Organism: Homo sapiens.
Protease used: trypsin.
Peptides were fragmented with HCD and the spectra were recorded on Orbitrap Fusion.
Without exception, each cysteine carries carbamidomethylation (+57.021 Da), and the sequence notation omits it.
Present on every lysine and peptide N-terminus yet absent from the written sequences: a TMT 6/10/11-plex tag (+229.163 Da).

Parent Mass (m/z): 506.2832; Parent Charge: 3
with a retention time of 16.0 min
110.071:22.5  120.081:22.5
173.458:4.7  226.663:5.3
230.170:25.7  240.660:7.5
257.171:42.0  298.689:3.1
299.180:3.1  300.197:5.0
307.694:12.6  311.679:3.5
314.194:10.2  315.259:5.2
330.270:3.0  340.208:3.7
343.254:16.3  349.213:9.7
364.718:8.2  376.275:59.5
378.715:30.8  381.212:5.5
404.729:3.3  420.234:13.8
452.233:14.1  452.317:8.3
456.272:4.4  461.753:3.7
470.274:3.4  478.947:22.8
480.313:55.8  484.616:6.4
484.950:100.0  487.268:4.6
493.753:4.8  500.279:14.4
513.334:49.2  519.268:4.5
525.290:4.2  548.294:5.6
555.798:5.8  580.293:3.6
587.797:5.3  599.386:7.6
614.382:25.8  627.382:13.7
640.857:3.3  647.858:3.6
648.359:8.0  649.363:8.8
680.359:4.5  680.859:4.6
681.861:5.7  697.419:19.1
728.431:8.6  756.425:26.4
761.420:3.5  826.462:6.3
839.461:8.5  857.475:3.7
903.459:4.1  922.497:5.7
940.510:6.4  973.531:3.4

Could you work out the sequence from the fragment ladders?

The precursor has m/z 506.2832 and charge 3+, which gives a neutral mass of 1515.828 Da.

y series, read from the C-terminus, beginning at water plus a proton (19.018):
y1 376.275: +357.257 = K(+229.16)
y2 513.334: +137.059 = H
y3 614.382: +101.048 = T
y4 761.420: +147.038 = M(+15.99)
What remains between the final y ion and the whole peptide (MH+)? 755.42 = residues left unassigned

b ions in order from the N-terminus, measured from a proton (1.007):
b1 343.254: +342.247 = L/I with the terminal +229.16
b2 480.313: +137.059 = H
b3 627.382: +147.069 = F
b4 756.425: +129.043 = E
b5 903.459: +147.034 = M(+15.99)
Step from the last b ion to MH+ less water: 595.37 = residues left unassigned

Assigned peptide LHFEM[Oxidation]THK, theoretical mass 1515.827 Da. The masses do not tell L from I, so that choice is not read from the ladders.

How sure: 99%
Assignments:
ion	m/z
immonium H	110.07
immonium F	120.08
intact tag	230.17
b2^2	240.66
y2^2	257.17
y3-H2O^2	298.69
y3-NH3^2	299.18
y3^2	307.69
b3^2	314.19
a1	315.26
b1	343.25
y4-CH4SO^2	349.21
y1	376.28
b4^2	378.72
y4^2	381.21
b5^2	452.23
a2	452.32
b2	480.31
precursor-CH4SO^3	484.95
y6-CH4SO^2	487.27
b6-H2O^2	493.75
precursor-H2O^3	500.28
y2	513.33
y6^2	519.27
y7-CH4SO^2	555.80
y7^2	587.80
a3	599.39
y3	614.38
b3	627.38
y4-CH4SO	697.42
a4	728.43
b4	756.43
y4	761.42
y5-CH4SO	826.46
b5-CH4SO	839.46
b5	903.46
b6-CH4SO	940.51
y6-CH4SO	973.53